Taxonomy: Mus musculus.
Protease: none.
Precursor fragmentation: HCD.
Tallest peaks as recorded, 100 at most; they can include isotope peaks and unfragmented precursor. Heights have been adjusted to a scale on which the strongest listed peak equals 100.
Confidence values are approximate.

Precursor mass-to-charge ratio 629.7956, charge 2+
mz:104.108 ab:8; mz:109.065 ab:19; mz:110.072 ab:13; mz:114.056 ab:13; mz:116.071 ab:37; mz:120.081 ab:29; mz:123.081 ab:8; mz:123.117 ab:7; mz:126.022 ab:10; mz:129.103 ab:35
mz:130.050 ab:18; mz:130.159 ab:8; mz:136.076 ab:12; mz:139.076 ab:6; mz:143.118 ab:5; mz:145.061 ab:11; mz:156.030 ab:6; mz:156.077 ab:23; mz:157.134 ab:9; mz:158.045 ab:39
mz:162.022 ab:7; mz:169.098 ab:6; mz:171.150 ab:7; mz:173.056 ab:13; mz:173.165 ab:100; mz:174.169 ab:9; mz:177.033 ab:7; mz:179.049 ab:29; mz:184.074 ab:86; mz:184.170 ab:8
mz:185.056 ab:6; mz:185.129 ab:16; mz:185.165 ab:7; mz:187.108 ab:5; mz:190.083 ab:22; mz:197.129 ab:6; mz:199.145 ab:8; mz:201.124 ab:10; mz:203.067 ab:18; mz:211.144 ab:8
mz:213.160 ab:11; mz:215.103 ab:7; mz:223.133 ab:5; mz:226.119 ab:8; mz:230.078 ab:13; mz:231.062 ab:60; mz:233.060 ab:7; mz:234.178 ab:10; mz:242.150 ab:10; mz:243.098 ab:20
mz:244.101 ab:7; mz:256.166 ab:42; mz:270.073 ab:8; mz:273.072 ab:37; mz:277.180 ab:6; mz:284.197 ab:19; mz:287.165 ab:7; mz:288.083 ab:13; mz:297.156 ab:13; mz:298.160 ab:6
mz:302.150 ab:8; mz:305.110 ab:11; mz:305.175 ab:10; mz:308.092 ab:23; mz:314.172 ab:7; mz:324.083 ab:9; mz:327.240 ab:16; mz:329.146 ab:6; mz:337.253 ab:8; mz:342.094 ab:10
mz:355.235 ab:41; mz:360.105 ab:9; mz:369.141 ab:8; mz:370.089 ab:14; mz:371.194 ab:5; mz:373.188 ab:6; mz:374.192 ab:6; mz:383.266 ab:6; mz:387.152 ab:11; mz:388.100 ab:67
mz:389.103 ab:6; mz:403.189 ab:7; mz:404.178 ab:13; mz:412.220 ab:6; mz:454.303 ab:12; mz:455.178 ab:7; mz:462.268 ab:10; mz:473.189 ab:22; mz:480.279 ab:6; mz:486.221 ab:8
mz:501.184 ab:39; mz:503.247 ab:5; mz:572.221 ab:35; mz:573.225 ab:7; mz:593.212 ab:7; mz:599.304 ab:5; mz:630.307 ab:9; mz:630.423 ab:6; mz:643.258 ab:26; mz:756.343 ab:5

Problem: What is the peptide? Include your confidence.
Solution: (+42.01)-DDDIAALVVDNG (confident, 99%)

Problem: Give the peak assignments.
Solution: a1+ (130.050); b1+ (158.045); y2-NH3+ (173.056); y2+ (190.083); int. IAA (256.166); b2+ (273.072); int. ALV (284.197); y3-NH3+ (288.083); y3+ (305.110); int. VVD (314.172); int. VDN (329.146); int. AALV (355.235); a3+ (360.105); b3-H2O+ (370.089); int. DIAA (371.194); int. ALVV (383.266); y4-NH3+ (387.152); b3+ (388.100); b3+ isotope (389.103); y4+ (404.178); a4+ (473.189); y5-NH3+ (486.221); b4+ (501.184); y5+ (503.247); b5+ (572.221); b5+ isotope (573.225); y6-NH3+ (599.304); b6+ (643.258); b7+ (756.343)

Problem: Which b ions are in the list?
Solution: b1, b2, b3, b4, b5, b6 and b7.